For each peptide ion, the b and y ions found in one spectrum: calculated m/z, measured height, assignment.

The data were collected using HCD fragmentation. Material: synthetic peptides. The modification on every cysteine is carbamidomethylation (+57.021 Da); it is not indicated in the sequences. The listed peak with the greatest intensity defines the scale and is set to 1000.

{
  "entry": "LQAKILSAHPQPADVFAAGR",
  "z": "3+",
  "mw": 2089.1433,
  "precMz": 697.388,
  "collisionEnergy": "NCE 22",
  "mz": [175.119, 242.150, 313.187, 441.282, 481.793, 554.366, 564.793, 594.348, 620.352, 633.323, 712.357, 735.907, 768.900, 825.442, 889.489, 903.468, 925.008, 962.578, 1128.580],
  "intensity": [56, 735, 186, 41, 165, 98, 1000, 584, 105, 65, 178, 184, 242, 449, 327, 541, 935, 434, 122],
  "annotation": ["y1", "b2", "b3", "b4", "b9 2+", "b5", "y11 2+", "b11 2+", "y6", "y12 2+", "y14 2+", "b14 2+", "y15 2+", "y16 2+", "y17 2+", "y9", "y18 2+", "b9", "y11"]
}

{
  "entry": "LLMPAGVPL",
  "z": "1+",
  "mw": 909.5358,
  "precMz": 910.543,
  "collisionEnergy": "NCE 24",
  "mz": [227.175, 229.155, 328.223, 358.216, 526.306, 553.334, 583.327, 682.396, 684.375],
  "intensity": [7, 28, 3, 7, 14, 193, 41, 1000, 43],
  "annotation": ["b2", "y2", "y3", "b3", "b5", "y6", "b6", "b7", "y7"]
}

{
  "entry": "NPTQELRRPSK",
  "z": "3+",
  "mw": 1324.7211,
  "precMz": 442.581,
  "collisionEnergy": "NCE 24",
  "mz": [147.113, 212.103, 313.151, 322.204, 331.198, 378.746, 441.209, 487.299, 507.296, 557.820, 570.252, 590.315, 606.346],
  "intensity": [9, 110, 11, 4, 9, 341, 6, 5, 348, 923, 29, 14, 1000],
  "annotation": ["y1", "b2", "b3", "y5 2+", "y3", "y6 2+", "b4", "y4", "y8 2+", "y9 2+", "b5", "b10 2+", "y10 2+"]
}

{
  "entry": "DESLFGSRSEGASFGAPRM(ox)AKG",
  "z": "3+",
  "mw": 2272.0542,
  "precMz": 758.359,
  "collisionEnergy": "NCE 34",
  "mz": [204.134, 245.077, 275.171, 332.109, 338.184, 373.703, 402.213, 422.207, 445.193, 475.747, 519.263, 554.782, 578.308, 592.261, 675.361, 691.330, 746.398, 769.381, 803.419, 812.897, 841.407, 892.416, 914.942, 926.435, 950.488, 971.484, 979.448, 1015.000, 1037.520, 1079.521, 1108.491, 1165.512, 1236.549, 1323.581],
  "intensity": [94, 1000, 18, 762, 80, 25, 57, 9, 61, 66, 47, 8, 12, 20, 169, 9, 46, 8, 167, 27, 190, 14, 232, 14, 47, 60, 11, 103, 33, 20, 21, 26, 31, 35],
  "annotation": ["y2", "b2", "y3", "b3", "y6 2+", "y7 2+", "y8 2+", "y4", "b4", "y9 2+", "y10 2+", "y11 2+", "y5", "b5", "y6", "y14 2+", "y7", "y15 2+", "y8", "y16 2+", "y17 2+", "b8", "y18 2+", "b18 2+", "y9", "y19 2+", "b9", "y20 2+", "y10", "y21 2+", "b10", "b11", "b12", "b13"]
}

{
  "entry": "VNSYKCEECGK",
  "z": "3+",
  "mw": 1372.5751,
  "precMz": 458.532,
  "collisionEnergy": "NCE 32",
  "mz": [147.113, 204.134, 214.119, 364.165, 455.691, 493.208, 537.223, 580.739, 622.250, 637.761, 782.281, 910.376],
  "intensity": [236, 115, 212, 411, 430, 118, 153, 494, 192, 430, 1000, 428],
  "annotation": ["y1", "y2", "b2", "y3", "y7 2+", "y4", "y8 2+", "y9 2+", "y5", "y10 2+", "y6", "y7"]
}

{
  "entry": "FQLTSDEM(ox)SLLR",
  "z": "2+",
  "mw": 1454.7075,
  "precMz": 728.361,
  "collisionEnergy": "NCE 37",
  "mz": [175.119, 276.134, 288.203, 389.218, 401.287, 488.319, 490.266, 577.298, 635.354, 764.397, 879.424, 966.456, 1067.504, 1180.588],
  "intensity": [197, 1000, 76, 54, 57, 98, 17, 9, 53, 110, 68, 171, 241, 193],
  "annotation": ["y1", "b2", "y2", "b3", "y3", "y4", "b4", "b5", "y5", "y6", "y7", "y8", "y9", "y10"]
}